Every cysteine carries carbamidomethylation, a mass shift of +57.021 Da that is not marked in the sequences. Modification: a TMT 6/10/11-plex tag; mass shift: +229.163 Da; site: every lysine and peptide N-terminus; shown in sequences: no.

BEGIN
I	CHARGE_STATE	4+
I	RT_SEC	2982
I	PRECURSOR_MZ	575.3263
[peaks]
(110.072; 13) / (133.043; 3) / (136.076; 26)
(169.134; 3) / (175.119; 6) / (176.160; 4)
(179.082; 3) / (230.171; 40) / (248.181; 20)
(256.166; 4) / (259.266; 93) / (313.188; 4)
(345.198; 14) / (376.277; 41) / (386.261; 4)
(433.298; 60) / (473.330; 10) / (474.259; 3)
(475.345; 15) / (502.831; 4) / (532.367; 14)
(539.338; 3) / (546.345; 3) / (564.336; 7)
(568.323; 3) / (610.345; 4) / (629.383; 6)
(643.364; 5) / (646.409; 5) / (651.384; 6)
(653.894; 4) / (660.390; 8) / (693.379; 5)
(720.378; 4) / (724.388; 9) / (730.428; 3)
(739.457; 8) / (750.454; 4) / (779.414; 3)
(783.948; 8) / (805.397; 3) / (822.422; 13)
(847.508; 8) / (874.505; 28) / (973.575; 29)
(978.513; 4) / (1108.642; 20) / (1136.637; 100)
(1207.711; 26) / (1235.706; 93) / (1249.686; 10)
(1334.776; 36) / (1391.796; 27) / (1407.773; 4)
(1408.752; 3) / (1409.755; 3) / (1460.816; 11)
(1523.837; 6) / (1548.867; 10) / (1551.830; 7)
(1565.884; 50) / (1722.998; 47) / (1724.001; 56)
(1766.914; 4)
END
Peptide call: N(deam)GKDVYVVGCTNVGK [very strong]
Backbone bonds with an ion: 12 of 14
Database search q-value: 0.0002
From protein: Uncharacterized protein YqeH (yqeH, P54453)
Protein positions: 158-172
Organism: Bacillus subtilis
Measured neutral mass: 2297.276 Da
Order taken from the database: G2-D4
Matched peaks: 376.277 = y1 +K | 433.298 = y2 +G | 532.367 = y3 +V | 646.409 = y4 +N | 345.198 = b1 +N(deam) | 874.505 = b4 +GKD | 973.575 = b5 +V | 1136.637 = b6 +Y | 1235.706 = b7 +V | 1334.776 = b8 +V | 1391.796 = b9 +G | 1551.830 = b10 +C | 1766.914 = b12 +TN | 629.383 = y4-NH3 | 730.428 = y5-NH3 | 1108.642 = a6 | 1207.711 = a7 | 1523.837 = a10 | 256.166 = int(VVG) | 133.043 = immonium C(cam) | 136.076 = immonium Y | 230.171 = whole tag

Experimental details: Organism of origin: Bacillus subtilis PY79. Sample conditions: strain: PY79; material: mature spores; extract: high pH reversed-phase peptide fraction; fraction: 4. Protease used: trypsin. These spectra were measured on Orbitrap Fusion.